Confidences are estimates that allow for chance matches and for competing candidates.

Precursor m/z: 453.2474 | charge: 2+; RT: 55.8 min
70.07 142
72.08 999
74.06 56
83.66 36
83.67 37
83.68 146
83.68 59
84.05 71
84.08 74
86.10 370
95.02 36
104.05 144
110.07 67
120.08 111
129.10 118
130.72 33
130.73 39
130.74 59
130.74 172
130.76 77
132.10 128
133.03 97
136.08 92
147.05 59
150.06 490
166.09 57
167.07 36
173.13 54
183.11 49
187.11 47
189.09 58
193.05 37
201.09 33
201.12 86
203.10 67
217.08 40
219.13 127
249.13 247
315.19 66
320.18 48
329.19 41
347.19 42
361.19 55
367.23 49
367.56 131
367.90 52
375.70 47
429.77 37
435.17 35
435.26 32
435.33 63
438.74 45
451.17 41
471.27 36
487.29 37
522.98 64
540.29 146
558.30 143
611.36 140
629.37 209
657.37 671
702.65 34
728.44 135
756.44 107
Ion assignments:
150.06 y1
249.13 y2
471.27 b5
558.30 b6
657.37 b7
329.19 b7(2+)
756.44 b8
540.29 b6-H2O
320.18 b7-H2O(2+)
629.37 a7
728.44 a8
187.11 internal VS
72.08 immonium V
74.06 immonium T
104.05 immonium M
Sequences that fit:
1. GRTGVSVVM (prob. 0.95)
Modifications: none; Elemental formula: C37H68N12O12S; Monoisotopic mass: 904.4800 Da; Mass error: +0.2 ppm; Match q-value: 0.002; Protein match: Alpha-1,3-mannosyl-glycoprotein 4-beta-N-acetylglucosaminyltransferase B (MGAT4B, Q9UQ53); Location: 138-146; Order not fixed by the main ion series: G1-V5

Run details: The sample was prepared from Homo sapiens. Conditions of this sample: material: xenograft tumor from NSG mouse; clinical group: acute myeloid leukemia; extract: MHC class I peptides. Protease treatment was omitted before the peptides were measured. Source instrument: Q Exactive HF.